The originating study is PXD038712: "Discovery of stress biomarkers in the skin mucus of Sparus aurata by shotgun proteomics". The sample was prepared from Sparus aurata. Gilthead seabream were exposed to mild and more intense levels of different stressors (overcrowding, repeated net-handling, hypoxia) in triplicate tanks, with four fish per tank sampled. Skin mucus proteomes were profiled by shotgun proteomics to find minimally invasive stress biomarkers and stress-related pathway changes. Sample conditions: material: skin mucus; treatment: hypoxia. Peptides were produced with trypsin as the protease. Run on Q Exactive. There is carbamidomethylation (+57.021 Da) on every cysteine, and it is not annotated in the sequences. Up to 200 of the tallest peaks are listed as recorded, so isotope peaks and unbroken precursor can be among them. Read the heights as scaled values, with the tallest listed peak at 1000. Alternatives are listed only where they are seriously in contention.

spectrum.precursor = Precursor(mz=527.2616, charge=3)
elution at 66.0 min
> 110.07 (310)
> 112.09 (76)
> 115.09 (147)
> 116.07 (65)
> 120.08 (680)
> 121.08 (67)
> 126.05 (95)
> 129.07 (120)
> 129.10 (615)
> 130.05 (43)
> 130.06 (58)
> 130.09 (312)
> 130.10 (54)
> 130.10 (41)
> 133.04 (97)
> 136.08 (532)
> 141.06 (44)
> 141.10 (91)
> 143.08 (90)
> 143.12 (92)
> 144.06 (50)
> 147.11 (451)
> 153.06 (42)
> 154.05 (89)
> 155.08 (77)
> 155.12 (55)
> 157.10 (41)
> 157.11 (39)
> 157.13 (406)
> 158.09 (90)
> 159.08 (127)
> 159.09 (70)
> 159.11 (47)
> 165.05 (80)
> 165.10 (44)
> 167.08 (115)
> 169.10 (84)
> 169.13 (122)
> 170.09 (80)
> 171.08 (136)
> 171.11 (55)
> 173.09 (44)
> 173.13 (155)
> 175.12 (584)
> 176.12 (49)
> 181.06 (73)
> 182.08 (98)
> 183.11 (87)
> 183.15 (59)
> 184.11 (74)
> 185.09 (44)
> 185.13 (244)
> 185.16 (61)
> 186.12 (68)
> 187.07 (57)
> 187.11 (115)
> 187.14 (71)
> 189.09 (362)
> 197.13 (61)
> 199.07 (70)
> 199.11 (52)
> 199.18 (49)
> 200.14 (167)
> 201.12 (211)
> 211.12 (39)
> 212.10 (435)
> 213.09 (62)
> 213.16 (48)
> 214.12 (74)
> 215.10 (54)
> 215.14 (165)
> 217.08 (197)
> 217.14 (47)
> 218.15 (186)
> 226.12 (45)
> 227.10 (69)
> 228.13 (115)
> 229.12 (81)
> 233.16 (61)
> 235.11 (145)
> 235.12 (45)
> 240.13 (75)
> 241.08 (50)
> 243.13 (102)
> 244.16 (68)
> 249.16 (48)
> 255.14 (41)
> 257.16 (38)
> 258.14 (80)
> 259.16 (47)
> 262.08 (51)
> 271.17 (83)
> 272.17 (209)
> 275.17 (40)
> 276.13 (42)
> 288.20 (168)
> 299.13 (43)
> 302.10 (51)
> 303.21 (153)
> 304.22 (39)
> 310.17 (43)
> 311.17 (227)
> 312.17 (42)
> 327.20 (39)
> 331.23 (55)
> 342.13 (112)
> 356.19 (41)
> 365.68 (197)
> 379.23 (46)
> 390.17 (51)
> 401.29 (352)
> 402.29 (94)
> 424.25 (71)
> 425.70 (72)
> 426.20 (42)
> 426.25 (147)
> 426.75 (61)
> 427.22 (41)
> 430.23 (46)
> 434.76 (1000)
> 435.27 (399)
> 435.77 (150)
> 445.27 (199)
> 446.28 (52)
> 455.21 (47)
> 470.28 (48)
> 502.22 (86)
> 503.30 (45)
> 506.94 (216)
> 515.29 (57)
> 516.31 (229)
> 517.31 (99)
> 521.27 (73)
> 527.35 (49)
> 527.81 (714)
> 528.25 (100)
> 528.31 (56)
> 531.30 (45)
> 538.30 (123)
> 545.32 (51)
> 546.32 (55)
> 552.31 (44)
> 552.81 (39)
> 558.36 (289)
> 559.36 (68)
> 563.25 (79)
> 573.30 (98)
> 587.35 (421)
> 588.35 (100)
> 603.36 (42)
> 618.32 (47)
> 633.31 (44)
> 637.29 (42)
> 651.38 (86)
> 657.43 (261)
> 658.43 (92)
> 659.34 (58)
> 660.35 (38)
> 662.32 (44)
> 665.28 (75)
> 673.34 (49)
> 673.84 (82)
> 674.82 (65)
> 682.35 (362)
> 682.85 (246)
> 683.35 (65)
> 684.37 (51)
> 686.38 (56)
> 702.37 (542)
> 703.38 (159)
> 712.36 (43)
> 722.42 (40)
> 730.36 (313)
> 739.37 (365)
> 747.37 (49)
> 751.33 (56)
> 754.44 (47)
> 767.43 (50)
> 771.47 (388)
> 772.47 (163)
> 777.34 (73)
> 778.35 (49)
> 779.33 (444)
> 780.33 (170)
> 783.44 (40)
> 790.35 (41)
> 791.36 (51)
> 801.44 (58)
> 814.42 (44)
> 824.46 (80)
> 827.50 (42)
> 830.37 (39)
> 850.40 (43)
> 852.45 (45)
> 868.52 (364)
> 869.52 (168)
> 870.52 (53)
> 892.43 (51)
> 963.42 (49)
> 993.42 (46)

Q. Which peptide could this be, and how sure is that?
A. SEERYNVDADLLR (99%)

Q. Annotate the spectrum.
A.
* 112.09 = R-NH3 immonium
* 136.08 = Y immonium
* 157.11 = y1-H2O
* 158.09 = y1-NH3
* 175.12 = y1
* 176.12 = y1+i
* 189.09 = a2
* 199.07 = b2-H2O
* 217.08 = b2
* 271.17 = y2-NH3
* 288.20 = y2
* 302.10 = int(DAD)
* 390.17 = b6(2+)
* 401.29 = y3
* 402.29 = y3+i
* 502.22 = b4
* 516.31 = y4
* 517.31 = y4+i
* 563.25 = int(ERYN)
* 587.35 = y5
* 588.35 = y5+i
* 637.29 = a5
* 665.28 = b5
* 673.34 = y11-H2O(2+)
* 673.84 = y11-NH3(2+)
* 682.35 = y11(2+)
* 682.85 = y11(2+)+i
* 683.35 = y11(2+)+2i
* 684.37 = y6-H2O
* 702.37 = y6
* 703.38 = y6+i
* 751.33 = a6
* 779.33 = b6
* 780.33 = b6+i
* 783.44 = y7-H2O
* 801.44 = y7
* 993.42 = b8

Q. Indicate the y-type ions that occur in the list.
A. y1, y2, y3, y4, y5, y6, y7 and y11.

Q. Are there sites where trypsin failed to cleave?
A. n = 1; after R4.

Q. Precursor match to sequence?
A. The computed m/z is 527.2619; the error is therefore -0.5 ppm.